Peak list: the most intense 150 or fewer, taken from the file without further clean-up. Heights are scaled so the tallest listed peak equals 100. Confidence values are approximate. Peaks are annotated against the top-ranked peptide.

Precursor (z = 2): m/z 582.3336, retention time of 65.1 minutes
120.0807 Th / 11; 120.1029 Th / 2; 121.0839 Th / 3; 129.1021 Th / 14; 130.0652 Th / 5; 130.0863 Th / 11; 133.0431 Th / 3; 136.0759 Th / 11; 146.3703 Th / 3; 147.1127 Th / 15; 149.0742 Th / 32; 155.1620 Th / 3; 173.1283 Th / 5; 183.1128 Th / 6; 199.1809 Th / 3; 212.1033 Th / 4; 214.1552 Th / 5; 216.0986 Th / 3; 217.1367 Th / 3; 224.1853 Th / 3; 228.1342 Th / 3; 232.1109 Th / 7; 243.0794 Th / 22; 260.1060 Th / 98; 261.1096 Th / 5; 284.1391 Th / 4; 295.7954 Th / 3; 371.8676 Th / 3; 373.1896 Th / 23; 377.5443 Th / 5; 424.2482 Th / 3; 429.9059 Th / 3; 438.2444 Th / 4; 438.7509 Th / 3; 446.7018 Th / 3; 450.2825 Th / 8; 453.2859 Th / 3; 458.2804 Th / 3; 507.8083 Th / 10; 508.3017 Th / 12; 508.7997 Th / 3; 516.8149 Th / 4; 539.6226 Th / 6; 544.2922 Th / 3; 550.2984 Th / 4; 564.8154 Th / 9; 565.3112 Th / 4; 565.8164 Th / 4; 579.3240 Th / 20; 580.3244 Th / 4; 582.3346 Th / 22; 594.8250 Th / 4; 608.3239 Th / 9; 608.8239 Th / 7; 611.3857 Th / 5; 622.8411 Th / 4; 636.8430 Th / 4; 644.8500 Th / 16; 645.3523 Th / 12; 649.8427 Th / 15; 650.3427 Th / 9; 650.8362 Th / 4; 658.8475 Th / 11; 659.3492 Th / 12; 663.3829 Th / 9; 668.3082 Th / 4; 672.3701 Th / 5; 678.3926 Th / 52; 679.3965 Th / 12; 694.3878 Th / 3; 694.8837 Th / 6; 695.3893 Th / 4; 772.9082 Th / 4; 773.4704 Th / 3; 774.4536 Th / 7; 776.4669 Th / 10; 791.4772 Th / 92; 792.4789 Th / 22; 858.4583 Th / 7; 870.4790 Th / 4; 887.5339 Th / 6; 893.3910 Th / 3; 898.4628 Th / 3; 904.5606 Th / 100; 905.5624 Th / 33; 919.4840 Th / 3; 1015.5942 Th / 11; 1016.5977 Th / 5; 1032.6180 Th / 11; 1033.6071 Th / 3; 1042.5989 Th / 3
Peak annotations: y1 +K = 147.1127, y3 +RF = 450.2825, y4 +E = 579.3240, y5 +V = 678.3926, y6 +L = 791.4772, y7 +I = 904.5606, y8 +Q = 1032.6180, y8 2+ = 516.8149, b2 +MQ = 260.1060, b3 +I = 373.1896, b7 = 870.4790, y1-H2O = 129.1021, y1-NH3 = 130.0863, y6-H2O = 773.4704, y6-NH3 = 774.4536, y7-NH3 = 887.5339, y8-NH3 = 1015.5942, y8-H2O 2+ = 507.8083, y8-NH3 2+ = 508.3017, b2-NH3 = 243.0794, a2 = 232.1109, parent 2+ = 582.3346, immonium F = 120.0807, b2 isotope = 261.1096, y8-NH3 2+ isotope = 508.7997, y4 isotope = 580.3244, y5 isotope = 679.3965, y6 isotope = 792.4789, y7 isotope = 905.5624, y8-NH3 isotope = 1016.5977
Best candidate: MQILVERFK
ID confidence: very high, 99%
Intensity explained: 65%
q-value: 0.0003
Observed mass: 1162.653 Da
Residues whose order the peaks leave open: none

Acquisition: The proteins were cleaved with trypsin. The spectra come from Orbitrap Exploris 480, and fragmentation was by HCD.